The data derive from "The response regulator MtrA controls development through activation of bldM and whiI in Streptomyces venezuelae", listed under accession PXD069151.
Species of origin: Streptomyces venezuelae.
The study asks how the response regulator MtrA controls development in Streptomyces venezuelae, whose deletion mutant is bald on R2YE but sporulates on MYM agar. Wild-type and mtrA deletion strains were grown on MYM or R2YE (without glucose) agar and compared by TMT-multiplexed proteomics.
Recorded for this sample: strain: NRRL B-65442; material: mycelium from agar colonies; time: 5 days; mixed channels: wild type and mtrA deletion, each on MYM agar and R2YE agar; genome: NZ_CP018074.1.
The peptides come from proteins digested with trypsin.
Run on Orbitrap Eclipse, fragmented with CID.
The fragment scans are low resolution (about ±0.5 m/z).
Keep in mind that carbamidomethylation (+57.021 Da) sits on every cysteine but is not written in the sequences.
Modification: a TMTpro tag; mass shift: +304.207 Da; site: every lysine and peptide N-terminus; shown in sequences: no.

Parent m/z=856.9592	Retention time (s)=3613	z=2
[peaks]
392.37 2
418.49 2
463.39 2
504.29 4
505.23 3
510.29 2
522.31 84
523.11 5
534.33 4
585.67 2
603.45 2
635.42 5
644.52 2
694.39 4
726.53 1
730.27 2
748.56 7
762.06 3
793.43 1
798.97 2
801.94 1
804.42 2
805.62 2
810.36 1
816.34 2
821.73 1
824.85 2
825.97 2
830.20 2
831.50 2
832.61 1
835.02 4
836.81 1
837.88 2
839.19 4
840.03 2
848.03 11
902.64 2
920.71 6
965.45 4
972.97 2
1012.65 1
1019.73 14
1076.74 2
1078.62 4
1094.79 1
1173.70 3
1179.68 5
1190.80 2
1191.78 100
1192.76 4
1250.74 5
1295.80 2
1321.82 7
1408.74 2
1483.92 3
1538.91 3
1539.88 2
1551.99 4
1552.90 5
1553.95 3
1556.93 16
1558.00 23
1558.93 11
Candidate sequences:
1) SAATLTAVGDPYSR | near certain
Mods: only the fixed ones; Calculated monoisotopic mass: 1711.9066 Da; Share of listed intensity explained: 68%; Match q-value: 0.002; Stretches of unproven order: T6-A7, P11-S13
Fragment annotation:
* 392.37 = b1
* 463.39 = b2
* 504.29 = y4-H2O
* 522.31 = y4
* 534.33 = b3
* 635.42 = b4
* 694.39 = y6
* 748.56 = b5
* 848.03 = parent-H2O++
* 902.64 = b7-H2O
* 920.71 = b7
* 965.45 = y9
* 1019.73 = b8
* 1076.74 = b9
* 1078.62 = y10
* 1173.70 = b10-H2O
* 1179.68 = y11
* 1191.78 = b10
* 1192.76 = b10 M+1
* 1250.74 = y12
* 1321.82 = y13
* 1538.91 = b13
* 1539.88 = b13 M+1